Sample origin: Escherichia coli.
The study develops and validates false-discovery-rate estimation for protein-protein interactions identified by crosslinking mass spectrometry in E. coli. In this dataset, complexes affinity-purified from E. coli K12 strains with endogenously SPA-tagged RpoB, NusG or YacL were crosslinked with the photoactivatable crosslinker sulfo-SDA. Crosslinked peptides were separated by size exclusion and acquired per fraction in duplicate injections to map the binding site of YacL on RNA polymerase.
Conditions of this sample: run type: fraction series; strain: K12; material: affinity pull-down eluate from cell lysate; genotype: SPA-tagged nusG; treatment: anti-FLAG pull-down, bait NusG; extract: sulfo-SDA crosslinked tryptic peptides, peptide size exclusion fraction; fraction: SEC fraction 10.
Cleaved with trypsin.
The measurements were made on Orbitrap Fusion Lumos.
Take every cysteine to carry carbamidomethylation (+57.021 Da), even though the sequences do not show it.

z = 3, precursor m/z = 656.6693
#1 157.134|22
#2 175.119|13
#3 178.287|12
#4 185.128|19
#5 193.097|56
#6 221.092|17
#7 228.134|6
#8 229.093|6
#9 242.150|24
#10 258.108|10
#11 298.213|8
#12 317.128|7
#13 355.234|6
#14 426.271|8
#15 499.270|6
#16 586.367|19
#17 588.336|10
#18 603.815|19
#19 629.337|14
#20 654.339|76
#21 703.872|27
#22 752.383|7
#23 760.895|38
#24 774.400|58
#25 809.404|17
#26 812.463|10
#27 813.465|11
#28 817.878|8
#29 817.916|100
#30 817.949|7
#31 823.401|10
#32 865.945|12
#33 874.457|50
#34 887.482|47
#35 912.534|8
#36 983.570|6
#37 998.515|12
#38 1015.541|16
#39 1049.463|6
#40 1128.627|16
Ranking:
* GYLNNVTGYREDLLANR (secure, 99%)
Monoisotopic mass: 1966.9861 Da
Share of listed intensity explained: 62%
Bond coverage: 8 of 16
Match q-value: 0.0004
Taxon: Escherichia coli
Neutral mass: 1966.986 Da
Order not shown by the fragments: G1-Y2, G8-D12, L13-N16
Annotation: y14++ at 817.916, y11++ at 654.339, a2 at 193.097, y15++ at 874.457, y13++ at 760.895, y12++ at 703.872, internal-LA-CO at 157.134, y10++ at 603.815, internal-LA at 185.128, y5 at 586.367, y14-NH3++ at 809.404, b2 at 221.092, y1 at 175.119, y15-NH3++ at 865.945, internal-LLA at 298.213, y13-NH3++ at 752.383, internal-NN at 229.093, internal-LN at 228.134